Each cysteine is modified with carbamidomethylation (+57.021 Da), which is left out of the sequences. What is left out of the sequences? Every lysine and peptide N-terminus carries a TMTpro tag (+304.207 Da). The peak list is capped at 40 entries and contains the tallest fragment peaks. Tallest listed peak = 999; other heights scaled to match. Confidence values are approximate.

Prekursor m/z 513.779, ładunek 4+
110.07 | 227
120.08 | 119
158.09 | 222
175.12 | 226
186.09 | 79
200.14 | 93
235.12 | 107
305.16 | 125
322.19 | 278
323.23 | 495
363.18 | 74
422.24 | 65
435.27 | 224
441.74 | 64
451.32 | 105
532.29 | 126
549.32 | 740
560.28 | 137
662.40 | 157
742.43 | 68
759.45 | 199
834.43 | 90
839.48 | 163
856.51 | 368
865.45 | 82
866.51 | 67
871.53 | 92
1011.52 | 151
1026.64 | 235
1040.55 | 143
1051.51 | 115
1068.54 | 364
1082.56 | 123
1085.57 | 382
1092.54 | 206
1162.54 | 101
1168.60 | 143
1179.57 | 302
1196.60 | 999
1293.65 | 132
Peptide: NAESQPHQPPLNIFR (0.99)
Elemental formula: C85[13C]7H143N25[15N]2O26 | Calculated mass: 2051.0873 Da | Bonds covered: 9 of 14 | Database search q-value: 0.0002 | Taxon: Rattus norvegicus | Residues the ladder does not order: N1-Q5, P6-H7
Labelled peaks: y1 (175.12), y2 (322.19), y3 (435.27), y4 (549.32), y5 (662.40), y6 (759.45), y7 (856.51), b5 (834.43), b7 (1068.54), b8 (1196.60), b9 (1293.65), y1-NH3 (158.09), y2-NH3 (305.16), y4-NH3 (532.29), y6-NH3 (742.43), y7-NH3 (839.48), b7-NH3 (1051.51), b8-NH3 (1179.57), a7 (1040.55), a8 (1168.60), internal PH (235.12), internal QPH (363.18), internal PPLN (422.24), Imm-H (110.07), Imm-F (120.08)

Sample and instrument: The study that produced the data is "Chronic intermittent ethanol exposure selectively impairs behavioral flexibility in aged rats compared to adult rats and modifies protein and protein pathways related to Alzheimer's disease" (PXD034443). The sample was obtained from Rattus norvegicus. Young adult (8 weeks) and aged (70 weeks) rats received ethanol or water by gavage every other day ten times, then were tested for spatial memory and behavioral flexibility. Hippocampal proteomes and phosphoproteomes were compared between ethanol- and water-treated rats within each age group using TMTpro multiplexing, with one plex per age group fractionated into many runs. Sample conditions: material: hippocampus; time: young adult (8 weeks old at start); tmt mix: ethanol gavage and water gavage rats; fraction: 3. The peptides result from digestion with trypsin. Measurements were performed with Q Exactive HF as the instrument.